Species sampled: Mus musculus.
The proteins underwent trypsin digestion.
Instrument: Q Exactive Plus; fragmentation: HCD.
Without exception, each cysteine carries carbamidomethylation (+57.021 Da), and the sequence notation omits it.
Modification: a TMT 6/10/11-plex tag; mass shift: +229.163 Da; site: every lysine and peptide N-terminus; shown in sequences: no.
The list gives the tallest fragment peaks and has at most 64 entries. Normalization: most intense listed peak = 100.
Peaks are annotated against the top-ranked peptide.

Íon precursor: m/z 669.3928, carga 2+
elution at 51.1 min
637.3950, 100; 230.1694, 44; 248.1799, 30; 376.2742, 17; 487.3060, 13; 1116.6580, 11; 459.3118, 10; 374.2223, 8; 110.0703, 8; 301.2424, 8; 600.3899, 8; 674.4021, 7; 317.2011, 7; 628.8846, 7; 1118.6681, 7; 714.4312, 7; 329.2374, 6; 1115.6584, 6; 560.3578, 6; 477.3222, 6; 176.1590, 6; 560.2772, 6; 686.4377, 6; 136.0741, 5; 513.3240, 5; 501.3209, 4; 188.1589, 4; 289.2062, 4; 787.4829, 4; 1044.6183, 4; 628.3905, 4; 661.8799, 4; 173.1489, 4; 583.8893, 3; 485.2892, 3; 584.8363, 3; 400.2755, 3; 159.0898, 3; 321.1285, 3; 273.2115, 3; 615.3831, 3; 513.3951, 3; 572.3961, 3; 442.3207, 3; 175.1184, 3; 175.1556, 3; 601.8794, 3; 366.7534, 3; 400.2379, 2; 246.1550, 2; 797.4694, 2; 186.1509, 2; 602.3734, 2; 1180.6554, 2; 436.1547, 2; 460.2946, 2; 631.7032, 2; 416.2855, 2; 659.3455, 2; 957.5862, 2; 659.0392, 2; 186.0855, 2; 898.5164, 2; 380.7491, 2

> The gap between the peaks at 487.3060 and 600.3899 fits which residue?
The match is leucine or isoleucine (L/I): gap 113.0839, residue mass 113.0841.

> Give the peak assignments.
230.1694,tag ion
289.2062,a1
317.2011,b1
374.2223,b2
376.2742,y1
459.3118,a3
460.2946,y2-NH3
477.3222,y2
487.3060,b3
560.3578,y3-CH4SO
572.3961,a4
600.3899,b4
637.3950,precursor-CH4SO^2+
674.4021,y4-CH4SO
686.4377,a5
714.4312,b5
787.4829,y5-CH4SO
797.4694,b6-CH4SO
898.5164,b7-CH4SO
957.5862,y7-CH4SO

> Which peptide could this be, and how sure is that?
SGLLNM[Oxidation]TK
Match confidence: 0.99
Alternatives: none close

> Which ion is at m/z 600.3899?
The ion b4 gives the peak at m/z 600.3899; it corresponds to the first 4 residues (SGLL), charge 1+.

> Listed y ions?
y1 and y2.